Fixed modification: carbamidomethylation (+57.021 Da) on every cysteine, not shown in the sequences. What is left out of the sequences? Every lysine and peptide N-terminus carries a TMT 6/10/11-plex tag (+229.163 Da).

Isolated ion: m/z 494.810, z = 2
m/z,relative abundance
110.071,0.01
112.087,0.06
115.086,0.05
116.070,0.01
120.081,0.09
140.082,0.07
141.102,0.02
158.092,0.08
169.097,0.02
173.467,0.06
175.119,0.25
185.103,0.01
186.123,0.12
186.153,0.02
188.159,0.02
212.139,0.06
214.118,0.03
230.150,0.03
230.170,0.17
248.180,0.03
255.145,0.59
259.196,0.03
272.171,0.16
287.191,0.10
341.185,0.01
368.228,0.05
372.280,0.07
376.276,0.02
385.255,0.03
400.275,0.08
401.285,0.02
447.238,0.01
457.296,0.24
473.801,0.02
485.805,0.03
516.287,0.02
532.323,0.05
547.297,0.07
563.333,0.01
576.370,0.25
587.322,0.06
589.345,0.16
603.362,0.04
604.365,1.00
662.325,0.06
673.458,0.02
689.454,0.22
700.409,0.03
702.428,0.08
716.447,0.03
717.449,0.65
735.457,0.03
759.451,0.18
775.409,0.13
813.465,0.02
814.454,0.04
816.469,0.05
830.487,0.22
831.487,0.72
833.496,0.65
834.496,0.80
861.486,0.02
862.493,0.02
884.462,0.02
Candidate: GIGFLPR [highly likely, 90%]; alternatively GLGFLPR [less likely, 10%]
Modifications: only the fixed ones; Chemical formula: C44[13C]4H78N11[15N]O10; Monoisotopic mass: 987.6068 Da; Bonds covered: 6 of 6; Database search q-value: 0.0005; Neutral mass: 987.605 Da; Stretches of unproven order: none
Interpreted peaks under the best match:
112.09: immonium R-NH3
120.08: immonium F
158.09: y1-NH3
175.12: y1
230.17: whole tag
255.15: y2-NH3
259.20: a1
272.17: y2
287.19: b1
368.23: y3-NH3
372.28: a2
385.26: y3
400.28: b2
457.30: b3
485.81: p-H2O^2+
532.32: y4
576.37: a4
589.35: y5
604.37: b4
689.45: a5
702.43: y6
717.45: b5

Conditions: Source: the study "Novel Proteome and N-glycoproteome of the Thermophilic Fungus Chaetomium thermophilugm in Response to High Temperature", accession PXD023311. organism=Thermochaetoides thermophila. Sample details: strain: CGMCC 3.17990; material: mycelium; medium: CCM medium; time: 3 days growth; temperature: 30, 50 and 55 °C mixed in one TMT set; fraction: 16. Protein digestion was performed with trypsin. Note that the data were acquired on Q Exactive Plus with HCD fragmentation.